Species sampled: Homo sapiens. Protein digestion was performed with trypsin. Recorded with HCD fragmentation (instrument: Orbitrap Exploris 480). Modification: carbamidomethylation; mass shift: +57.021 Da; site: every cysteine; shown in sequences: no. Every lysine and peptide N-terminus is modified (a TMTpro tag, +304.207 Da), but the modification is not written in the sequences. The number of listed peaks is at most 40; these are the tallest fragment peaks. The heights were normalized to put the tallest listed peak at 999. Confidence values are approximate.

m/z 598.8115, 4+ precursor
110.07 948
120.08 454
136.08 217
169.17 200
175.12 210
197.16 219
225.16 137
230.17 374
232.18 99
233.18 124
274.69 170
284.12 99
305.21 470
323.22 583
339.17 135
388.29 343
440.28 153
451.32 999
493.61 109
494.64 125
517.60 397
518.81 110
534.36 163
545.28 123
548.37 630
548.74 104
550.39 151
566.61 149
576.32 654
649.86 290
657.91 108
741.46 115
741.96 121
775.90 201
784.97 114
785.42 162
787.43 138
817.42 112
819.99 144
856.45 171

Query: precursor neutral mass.
The m/z less the proton mass (1.00728), all multiplied by 4, is 2391.217 Da.

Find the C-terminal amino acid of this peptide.
K (lysine).

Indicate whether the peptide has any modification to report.
Yes, the peptide carries oxidation on M11 and oxidation on M12.

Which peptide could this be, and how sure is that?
{"RVFITDDFHDM[Oxidation]M[Oxidation]PK": "99%"}

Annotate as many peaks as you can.
immonium H at 110.07, immonium F at 120.08, y2^2 at 274.69, tag ion at 305.21, y1 at 451.32, b10^3 at 517.60, b6^2 at 518.81, y2 at 548.37, b11^3 at 566.61, b7^2 at 576.32, b8^2 at 649.86, b10^2 at 775.90